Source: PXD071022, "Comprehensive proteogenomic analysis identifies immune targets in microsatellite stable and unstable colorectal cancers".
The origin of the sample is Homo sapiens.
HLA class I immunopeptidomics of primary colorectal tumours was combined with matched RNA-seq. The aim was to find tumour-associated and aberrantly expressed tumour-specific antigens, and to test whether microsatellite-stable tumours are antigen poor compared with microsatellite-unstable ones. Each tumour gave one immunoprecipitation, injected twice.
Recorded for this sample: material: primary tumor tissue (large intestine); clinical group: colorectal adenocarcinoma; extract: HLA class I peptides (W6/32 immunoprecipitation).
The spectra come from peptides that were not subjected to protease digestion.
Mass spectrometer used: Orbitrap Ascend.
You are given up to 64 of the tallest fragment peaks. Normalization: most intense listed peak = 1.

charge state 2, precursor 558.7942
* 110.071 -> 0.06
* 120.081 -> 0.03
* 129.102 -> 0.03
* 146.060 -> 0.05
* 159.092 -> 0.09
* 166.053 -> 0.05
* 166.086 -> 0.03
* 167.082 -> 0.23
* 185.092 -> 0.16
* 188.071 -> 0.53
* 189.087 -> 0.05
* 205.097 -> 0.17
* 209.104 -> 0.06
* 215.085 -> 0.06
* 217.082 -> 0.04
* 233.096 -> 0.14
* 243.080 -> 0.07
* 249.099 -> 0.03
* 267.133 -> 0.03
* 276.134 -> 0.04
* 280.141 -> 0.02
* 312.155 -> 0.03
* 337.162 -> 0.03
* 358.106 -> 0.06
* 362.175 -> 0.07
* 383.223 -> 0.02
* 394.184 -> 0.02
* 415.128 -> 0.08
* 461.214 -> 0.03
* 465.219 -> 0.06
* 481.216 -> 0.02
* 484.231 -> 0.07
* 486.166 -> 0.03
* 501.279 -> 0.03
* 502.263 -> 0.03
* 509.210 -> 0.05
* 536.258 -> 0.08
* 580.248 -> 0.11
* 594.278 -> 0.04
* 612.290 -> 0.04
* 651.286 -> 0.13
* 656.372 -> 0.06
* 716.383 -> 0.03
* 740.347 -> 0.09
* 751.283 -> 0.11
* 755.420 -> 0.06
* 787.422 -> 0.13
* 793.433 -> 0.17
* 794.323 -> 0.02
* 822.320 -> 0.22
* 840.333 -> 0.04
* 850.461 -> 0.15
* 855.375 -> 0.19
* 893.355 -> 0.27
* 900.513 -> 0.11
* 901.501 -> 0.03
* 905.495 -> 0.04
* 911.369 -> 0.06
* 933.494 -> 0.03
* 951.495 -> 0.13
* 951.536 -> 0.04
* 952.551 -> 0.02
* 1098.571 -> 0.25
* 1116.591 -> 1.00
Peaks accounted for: 793.433 is b7, 787.422 is y7, 951.495 is b9, 900.513 is y8, 656.372 is b6, 110.071 is imm(H), 189.087 is a2, 217.082 is b2, 120.081 is imm(F), 166.086 is y1, 501.279 is y9^2, 933.494 is b9-H2O, 716.383 is y6, 312.155 is b3-H2O, 461.214 is y4, 267.133 is y2
Candidate: DTIARVHGTF - 0.99
Chemical formula: C49H77N15O15
Monoisotopic mass: 1115.5724 Da
Mass error: +1.3 ppm
Intensity explained: 16%
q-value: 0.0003
Species: Homo sapiens
Neutral mass: 1115.574 Da
Stretches of unproven order: R5-V6
Likely also present: EMDGAQHAAW, 2+, precursor 558.23. Ions: 205.097 is y1, 276.134 is y2, 484.231 is y4, 612.290 is y5, 740.347 is y7, 840.333 is b8, 855.375 is y8, 911.369 is b9